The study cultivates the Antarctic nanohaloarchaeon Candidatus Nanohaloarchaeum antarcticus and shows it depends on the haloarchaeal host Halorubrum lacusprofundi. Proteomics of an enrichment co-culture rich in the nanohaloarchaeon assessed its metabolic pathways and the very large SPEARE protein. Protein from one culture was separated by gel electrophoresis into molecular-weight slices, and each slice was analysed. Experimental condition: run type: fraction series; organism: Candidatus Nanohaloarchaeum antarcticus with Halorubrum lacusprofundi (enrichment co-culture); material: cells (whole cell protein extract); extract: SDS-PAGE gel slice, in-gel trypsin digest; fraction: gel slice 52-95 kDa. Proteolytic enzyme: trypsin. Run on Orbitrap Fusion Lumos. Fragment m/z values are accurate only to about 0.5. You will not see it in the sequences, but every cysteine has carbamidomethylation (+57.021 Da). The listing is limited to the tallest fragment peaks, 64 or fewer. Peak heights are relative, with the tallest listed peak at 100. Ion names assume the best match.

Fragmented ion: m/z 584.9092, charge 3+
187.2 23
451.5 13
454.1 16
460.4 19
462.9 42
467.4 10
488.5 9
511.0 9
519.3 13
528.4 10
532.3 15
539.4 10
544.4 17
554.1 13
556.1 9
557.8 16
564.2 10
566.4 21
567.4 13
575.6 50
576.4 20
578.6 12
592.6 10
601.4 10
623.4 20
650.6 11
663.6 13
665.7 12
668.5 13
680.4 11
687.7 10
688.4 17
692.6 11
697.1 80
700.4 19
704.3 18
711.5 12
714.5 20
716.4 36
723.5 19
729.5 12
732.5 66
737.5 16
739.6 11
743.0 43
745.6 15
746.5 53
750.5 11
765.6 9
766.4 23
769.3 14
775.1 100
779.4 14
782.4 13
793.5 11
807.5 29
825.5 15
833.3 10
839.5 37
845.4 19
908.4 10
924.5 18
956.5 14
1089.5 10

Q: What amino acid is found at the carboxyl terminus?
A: Glycine, G.

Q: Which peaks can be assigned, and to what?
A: 779.4 = y7, 908.4 = y8, 519.3 = y9^2, 601.4 = b4, 716.4 = b5, 845.4 = b6, 1089.5 = b8, 623.4 = b9^2, 697.1 = b10^2, 746.5 = b11^2, 775.1 = b12^2, 839.5 = b13^2, 187.2 = y2-H2O

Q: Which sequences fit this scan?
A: EREWDEEDRM[Oxidation]VGEG [0.99]

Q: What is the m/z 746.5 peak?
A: m/z 746.5 = b11^2; the first 11 residues (EREWDEEDRMV), charge 2+.

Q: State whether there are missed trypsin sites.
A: Missed after R2 and R9; count 2.